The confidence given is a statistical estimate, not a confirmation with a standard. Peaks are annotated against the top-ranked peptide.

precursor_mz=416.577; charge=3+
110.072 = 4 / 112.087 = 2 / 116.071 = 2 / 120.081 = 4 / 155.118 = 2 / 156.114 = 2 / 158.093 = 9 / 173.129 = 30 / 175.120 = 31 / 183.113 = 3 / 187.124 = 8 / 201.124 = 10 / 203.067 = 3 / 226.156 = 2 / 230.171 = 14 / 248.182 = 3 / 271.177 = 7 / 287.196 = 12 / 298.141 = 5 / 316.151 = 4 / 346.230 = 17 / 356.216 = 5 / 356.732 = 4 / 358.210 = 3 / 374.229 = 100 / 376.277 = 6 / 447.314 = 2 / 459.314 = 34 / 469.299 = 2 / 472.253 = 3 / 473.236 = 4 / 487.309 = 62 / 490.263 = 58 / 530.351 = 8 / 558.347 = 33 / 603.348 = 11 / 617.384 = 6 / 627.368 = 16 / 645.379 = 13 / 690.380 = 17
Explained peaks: y1 +R (175.120) | y4 +DSL (490.263) | y5 +L (603.348) | y6 +S (690.380) | b1 +[TMT6plex]-G (287.196) | b2 +S (374.229) | b3 +L (487.309) | b4 +A (558.347) | b5 +S (645.379) | y1-NH3 (158.093) | y2-NH3 (271.177) | y3-NH3 (358.210) | y4-H2O (472.253) | y4-NH3 (473.236) | b2-H2O (356.216) | b3-H2O (469.299) | b5-H2O (627.368) | a2 (346.230) | a3 (459.314) | a4 (530.351) | a5 (617.384) | internal SL-CO (173.129) | internal SL-H2O (183.113) | internal SL (201.124) | internal DS (203.067) | internal SLD-H2O (298.141) | internal SLD (316.151) | imm. R-NH3 (112.087) | tag ion (230.171)
Proposed peptide: [TMT6plex]-GSLASLDSLR - 99%
Modified residues: a TMT 6/10/11-plex tag on the N-terminus | Formula: C50[13C]4H95N14[15N]O18 | Share of listed intensity explained: 93% | Bonds covered: 7 of 9 | Species: Homo sapiens | Observed mass: 1246.709 Da

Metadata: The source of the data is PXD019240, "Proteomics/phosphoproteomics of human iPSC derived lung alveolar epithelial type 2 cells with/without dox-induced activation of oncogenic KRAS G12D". The sample was taken from Homo sapiens. Sample details: strain: iPSC line with NKX2-1 GFP and SFTPC tdTomato reporters; material: iPSC-derived alveolar epithelial type 2 cells; genotype: doxycycline-inducible KRAS G12D in AAVS1; extract: whole proteome; tmt mix: doxycycline vs vehicle. Protease for the digest: trypsin. Source instrument: Q Exactive HF-X. The peak lists were processed by MaxQuant, which moves fragments of known charge to their 1+ m/z.